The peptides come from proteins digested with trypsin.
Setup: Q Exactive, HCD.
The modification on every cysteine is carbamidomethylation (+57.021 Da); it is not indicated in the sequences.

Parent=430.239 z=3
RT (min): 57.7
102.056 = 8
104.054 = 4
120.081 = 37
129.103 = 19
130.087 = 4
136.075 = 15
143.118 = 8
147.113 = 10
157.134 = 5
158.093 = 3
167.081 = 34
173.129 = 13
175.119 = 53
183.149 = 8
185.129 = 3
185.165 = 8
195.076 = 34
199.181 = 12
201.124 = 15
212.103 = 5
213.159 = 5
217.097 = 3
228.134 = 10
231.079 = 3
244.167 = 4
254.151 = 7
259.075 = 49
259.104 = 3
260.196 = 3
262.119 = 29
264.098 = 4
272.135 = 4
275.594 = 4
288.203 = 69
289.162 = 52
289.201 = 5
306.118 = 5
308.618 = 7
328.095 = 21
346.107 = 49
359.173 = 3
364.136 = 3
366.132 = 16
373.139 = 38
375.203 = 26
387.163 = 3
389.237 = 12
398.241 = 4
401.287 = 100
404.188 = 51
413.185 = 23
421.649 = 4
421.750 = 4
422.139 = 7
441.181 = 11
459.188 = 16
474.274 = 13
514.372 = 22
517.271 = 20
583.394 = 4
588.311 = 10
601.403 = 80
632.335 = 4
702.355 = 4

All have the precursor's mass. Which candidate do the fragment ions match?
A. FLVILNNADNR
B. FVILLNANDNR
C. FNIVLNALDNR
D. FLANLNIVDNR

Choice C (FNIVLNALDNR).

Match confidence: 99%
Peaks accounted for: 120.081 imm(F), 158.093 y1-NH3, 175.119 y1, 262.119 b2, 272.135 y2-NH3, 289.162 y2, 375.203 b3, 387.163 y3-NH3, 398.241 int. VLNA, 404.188 y3, 474.274 b4, 517.271 y4, 588.311 y5, 702.355 y6